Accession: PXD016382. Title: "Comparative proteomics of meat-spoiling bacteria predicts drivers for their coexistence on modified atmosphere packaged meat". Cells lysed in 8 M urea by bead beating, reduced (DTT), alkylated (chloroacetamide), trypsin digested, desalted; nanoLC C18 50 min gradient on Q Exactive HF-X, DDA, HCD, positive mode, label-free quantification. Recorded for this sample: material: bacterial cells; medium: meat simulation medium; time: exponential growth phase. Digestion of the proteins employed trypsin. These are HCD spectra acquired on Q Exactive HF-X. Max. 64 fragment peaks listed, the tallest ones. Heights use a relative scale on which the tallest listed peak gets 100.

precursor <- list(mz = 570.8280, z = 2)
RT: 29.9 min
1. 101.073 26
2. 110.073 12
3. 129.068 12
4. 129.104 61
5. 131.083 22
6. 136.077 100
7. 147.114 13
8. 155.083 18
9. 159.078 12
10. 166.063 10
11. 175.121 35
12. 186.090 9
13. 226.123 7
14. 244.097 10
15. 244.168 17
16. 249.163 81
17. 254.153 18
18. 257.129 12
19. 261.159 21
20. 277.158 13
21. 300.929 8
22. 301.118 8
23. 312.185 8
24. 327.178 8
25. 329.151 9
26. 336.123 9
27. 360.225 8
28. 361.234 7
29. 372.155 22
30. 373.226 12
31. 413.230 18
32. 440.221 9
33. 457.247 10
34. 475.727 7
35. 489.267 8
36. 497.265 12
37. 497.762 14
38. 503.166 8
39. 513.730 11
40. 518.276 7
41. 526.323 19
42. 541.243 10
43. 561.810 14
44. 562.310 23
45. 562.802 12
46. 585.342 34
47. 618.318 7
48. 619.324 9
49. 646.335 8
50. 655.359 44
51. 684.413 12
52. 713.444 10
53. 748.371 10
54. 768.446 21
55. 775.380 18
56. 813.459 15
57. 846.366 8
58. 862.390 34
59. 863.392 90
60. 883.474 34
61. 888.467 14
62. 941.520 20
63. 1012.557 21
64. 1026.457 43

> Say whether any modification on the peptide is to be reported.
No.

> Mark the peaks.
y1	175.121
y5	585.342
Q immonium	101.073
y9	1012.557
y8	941.520
y7	813.459
y6	684.413
b4	457.247
b4-NH3	440.221

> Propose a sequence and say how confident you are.
KAQEVPEAIR - confident